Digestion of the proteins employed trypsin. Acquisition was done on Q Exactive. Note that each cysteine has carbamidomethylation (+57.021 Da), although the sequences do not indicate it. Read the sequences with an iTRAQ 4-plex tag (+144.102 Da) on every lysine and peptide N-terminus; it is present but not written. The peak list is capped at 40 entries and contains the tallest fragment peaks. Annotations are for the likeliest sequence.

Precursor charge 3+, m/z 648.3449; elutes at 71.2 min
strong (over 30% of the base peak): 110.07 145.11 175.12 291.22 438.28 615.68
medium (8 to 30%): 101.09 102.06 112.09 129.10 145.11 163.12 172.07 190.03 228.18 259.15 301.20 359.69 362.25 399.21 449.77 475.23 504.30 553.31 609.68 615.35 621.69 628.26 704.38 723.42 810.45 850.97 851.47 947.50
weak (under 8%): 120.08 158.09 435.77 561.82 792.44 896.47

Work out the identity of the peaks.
y1 +K = 291.22 | y2 +F = 438.28 | y3 +D = 553.31 | y5 +GI = 723.42 | y6 +S = 810.45 | y7 +H = 947.50 | b1 +N = 259.15 | y6-H2O = 792.44 | b3-H3PO4 = 399.21 | b6-H3PO4^2 = 449.77 | b8-H3PO4^2 = 561.82 | b11-H3PO4^2 = 704.38 | precursor-H3PO4^3 = 615.68 | imm H = 110.07 | imm F = 120.08 | whole tag = 145.11

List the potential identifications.
NGT[Phospho]LNKHSGIDFK (high)

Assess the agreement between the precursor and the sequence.
Against the calculated m/z of 648.3419, the error is +4.6 ppm.

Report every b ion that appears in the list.
b1.